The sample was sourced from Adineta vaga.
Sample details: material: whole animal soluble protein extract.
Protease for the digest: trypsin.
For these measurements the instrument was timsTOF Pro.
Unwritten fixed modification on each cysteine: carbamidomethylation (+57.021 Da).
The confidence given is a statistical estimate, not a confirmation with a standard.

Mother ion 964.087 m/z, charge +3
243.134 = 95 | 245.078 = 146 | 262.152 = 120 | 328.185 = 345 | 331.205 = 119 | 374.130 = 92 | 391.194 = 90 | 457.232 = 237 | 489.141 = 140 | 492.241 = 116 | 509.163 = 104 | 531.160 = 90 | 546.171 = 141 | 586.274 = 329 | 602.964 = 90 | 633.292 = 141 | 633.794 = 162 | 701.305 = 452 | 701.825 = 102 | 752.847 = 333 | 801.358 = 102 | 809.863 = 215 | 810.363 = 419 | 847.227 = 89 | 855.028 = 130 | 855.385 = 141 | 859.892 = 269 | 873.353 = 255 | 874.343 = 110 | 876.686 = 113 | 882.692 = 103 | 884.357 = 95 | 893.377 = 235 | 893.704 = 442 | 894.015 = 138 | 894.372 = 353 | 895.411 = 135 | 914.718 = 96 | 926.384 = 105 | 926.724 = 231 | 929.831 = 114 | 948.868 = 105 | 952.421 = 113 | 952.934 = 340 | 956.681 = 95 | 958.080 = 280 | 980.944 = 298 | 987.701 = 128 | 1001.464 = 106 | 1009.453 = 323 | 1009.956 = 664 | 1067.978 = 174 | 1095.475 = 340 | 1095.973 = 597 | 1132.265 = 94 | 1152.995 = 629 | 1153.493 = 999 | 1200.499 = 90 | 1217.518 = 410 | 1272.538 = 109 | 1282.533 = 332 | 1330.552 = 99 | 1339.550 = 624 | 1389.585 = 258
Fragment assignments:
262.152	y2
391.194	y3
492.241	y4
633.292	y11 2+
701.825	y12 2+
809.863	y14 2+
952.421	y16 2+
980.944	y17 2+
1009.453	y18 2+
1095.475	y20 2+
1152.995	y21 2+
1217.518	y22 2+
855.028	y23 3+
1339.550	y24 2+
328.185	b3
457.232	b4
586.274	b5
701.305	b6
873.353	b8
1272.538	b12
801.358	y14-NH3 2+
1330.552	y24-H2O 2+
958.080	prec-H2O 3+
633.794	y11 2+ M+1
810.363	y14 2+ M+1
1009.956	y18 2+ M+1
1095.973	y20 2+ M+1
1153.493	y21 2+ M+1
Putative peptide: IVDEEN(deam)GDGGWVDTHHYADSTVTESR, probability 90%
Molecular formula: C121H176N34O49; Matched intensity: 60%; Bonds covered: 14 of 25; Neutral mass: 2889.239 Da; Order not fixed by the main ion series: I1-V2, G7-D8, W11-V12, D13-T14, H16-V22, S25-R26